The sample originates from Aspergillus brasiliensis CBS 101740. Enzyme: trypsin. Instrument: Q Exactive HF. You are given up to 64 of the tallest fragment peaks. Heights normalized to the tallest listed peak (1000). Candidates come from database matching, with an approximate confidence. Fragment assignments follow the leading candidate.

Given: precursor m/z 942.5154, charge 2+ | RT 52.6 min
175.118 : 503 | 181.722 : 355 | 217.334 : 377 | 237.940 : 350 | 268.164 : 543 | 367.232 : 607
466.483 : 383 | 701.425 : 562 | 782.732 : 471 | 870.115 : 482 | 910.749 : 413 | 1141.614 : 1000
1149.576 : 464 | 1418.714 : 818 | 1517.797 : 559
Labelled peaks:
175.118,y1 +R
701.425,y6
1141.614,y10
1418.714,y12 +YN
1517.797,y13 +V
268.164,b3 +GPL
367.232,b4 +V
Best match: GPLVVYNPEVDGKELVR
Estimated confidence: probable
Modified residues: none; Formula: C85H138N22O26; Share of listed intensity explained: 58%; Cleavages seen: 6 of 16; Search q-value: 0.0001; Source protein: Large ribosomal subunit protein uL4 (ASPBRDRAFT_45745, A0A1L9UCZ0); Organism: Aspergillus brasiliensis